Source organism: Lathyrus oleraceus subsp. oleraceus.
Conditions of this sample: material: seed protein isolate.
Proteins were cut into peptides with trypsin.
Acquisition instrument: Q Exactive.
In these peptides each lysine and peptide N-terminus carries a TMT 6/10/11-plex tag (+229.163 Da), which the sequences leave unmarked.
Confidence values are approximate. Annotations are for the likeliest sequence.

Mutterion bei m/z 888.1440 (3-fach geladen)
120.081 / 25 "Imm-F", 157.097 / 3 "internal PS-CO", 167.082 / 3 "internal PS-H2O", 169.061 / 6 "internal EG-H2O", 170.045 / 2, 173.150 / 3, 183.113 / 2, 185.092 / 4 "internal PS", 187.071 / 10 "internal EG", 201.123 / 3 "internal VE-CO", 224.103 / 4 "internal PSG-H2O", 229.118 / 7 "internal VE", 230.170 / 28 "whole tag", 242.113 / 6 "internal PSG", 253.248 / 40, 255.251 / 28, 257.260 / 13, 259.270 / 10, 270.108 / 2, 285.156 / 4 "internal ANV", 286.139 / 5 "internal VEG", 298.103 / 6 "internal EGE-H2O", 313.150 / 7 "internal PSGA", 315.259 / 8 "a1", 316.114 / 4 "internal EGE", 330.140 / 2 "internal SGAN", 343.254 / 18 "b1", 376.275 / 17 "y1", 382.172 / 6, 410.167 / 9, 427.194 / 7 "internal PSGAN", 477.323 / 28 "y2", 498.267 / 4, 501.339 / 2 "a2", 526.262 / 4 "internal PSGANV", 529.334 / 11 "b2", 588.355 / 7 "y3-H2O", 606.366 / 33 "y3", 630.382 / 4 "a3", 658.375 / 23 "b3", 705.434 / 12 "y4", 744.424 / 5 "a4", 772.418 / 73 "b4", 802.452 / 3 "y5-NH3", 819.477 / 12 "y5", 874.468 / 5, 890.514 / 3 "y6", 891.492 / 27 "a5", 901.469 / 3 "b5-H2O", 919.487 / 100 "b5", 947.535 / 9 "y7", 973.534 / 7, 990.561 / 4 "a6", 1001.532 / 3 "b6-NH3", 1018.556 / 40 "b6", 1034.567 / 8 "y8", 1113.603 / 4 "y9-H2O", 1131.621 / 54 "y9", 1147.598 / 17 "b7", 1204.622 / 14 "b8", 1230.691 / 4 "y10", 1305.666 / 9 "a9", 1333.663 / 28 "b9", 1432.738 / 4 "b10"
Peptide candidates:
1. IWENFVEGEVVPSGANVETK	0.99
Modified residues: only the fixed ones; Theoretical neutral mass: 2661.4056 Da; Observed mass: 2661.410 Da; Order not fixed by the main ion series: none